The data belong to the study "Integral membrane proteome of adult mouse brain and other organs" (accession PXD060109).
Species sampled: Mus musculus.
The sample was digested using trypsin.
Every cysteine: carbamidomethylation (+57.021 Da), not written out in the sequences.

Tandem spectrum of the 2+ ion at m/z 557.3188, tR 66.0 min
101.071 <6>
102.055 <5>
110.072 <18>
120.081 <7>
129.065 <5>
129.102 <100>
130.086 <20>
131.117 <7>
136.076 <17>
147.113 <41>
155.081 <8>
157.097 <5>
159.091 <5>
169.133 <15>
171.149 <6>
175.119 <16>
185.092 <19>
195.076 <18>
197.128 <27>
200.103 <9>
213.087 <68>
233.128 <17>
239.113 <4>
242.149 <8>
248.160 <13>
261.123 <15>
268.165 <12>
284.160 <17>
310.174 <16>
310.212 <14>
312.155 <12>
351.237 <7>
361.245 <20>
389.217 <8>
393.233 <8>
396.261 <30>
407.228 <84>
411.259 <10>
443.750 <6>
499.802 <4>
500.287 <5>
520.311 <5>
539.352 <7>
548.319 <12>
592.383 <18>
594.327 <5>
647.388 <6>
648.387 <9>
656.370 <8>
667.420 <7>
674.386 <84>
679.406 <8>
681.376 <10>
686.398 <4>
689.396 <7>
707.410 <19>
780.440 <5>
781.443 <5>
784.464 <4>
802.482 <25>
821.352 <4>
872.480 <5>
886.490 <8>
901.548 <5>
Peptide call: [+27.9949]-SPVKPGIPYK - 0.75; alternatively S[+27.9949]PVKPGIPYK - 0.15
Too few site-determining ions to place the modification firmly.
Interpreted peaks for the first candidate: 147.113 y1 | 310.174 y2 | 407.228 y3 | 520.311 y4 | 674.386 y6 | 802.482 y7 | 901.548 y8 | 499.802 y9^2 | 213.087 b2 | 312.155 b3 | 594.327 b6 | 707.410 b7 | 129.102 y1-H2O | 130.086 y1-NH3 | 389.217 y3-H2O | 393.233 y7-NH3^2 | 195.076 b2-H2O | 689.396 b7-H2O | 185.092 a2 | 284.160 a3 | 548.319 p-H2O^2 | 155.081 int. PG | 169.133 int. PV-CO | 197.128 int. PV | 233.128 int. PY-CO | 261.123 int. PY | 268.165 int. PGI | 396.261 int. KPGI | 592.383 int. PVKPGI | 136.076 Imm-Y